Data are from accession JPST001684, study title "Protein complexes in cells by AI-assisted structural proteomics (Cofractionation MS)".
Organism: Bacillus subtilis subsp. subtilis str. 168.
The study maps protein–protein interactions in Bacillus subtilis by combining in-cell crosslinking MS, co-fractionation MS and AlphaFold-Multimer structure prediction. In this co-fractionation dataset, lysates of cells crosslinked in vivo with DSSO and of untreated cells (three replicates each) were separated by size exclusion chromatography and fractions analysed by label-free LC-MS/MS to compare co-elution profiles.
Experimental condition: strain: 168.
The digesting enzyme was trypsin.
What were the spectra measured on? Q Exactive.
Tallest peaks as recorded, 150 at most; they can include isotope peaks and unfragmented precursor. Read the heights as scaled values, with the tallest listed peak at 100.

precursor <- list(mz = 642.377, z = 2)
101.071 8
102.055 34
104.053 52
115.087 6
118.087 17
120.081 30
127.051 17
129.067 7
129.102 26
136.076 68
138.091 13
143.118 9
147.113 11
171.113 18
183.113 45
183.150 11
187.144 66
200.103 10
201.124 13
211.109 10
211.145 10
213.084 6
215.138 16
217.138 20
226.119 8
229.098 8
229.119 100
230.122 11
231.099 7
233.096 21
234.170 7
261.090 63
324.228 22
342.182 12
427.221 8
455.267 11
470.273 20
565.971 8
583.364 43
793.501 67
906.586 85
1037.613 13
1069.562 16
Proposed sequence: KPMIIPIIMEV
Est. probability: 99%
Mods: none
Intensity explained: 46%
Bond coverage: 6 of 10
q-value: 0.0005
Protein: Ribonuclease J2 (rnjB, O31760)
Position in protein: 545-555
Organism: Bacillus subtilis
Neutral mass: 1282.739 Da
Order not shown by the fragments: K1-I4, P6-I7
Assignments:
102.06 immonium E
104.05 immonium M
118.09 y1
229.12 y2-18
230.12 y2-18 13C
324.23 int. IIP
342.18 int. PMI
455.27 int. PMII
470.27 b4
583.36 b5
793.50 b7
906.59 b8
1037.61 b9